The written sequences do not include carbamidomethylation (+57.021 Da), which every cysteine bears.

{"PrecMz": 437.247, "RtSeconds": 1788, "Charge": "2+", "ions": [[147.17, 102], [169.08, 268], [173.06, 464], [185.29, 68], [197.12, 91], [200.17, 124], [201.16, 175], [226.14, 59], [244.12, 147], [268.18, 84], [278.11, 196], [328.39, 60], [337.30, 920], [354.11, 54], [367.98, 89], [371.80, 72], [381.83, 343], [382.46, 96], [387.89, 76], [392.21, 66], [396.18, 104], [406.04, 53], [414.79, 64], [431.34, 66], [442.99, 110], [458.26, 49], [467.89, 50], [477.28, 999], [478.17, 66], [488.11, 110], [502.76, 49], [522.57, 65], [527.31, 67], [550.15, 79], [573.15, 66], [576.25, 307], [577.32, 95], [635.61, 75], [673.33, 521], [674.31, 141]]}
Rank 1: VTPVAQMK (0.99)
Modifications: none
Formula: C38H68N10O11S
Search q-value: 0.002
Source protein: Copper amine oxidase domain protein (HMPREF0389_01225, D6GSY8)
Taxon: Filifactor alocis
Precursor neutral mass: 872.479 Da
Peaks accounted for: y4 477.28, y6++ 337.30, y6 673.33, a2 173.06, y5 576.25, y2 278.11, b2 201.16, y6 13C 674.31, y1 147.17, y5 13C 577.32, y7++ 387.89, y4 13C 478.17

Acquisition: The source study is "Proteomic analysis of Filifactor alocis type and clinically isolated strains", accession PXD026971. The origin of the sample is Filifactor alocis. Conditions of this sample: material: cells; medium: fastidious anaerobe agar; time: 3 days; extract: tryptic digest (PreOmics iST). Enzymatic digestion was performed using trypsin. Fragmentation was carried out by HCD, with Orbitrap Fusion as the instrument. Expect fragment mass errors of up to 0.5 m/z.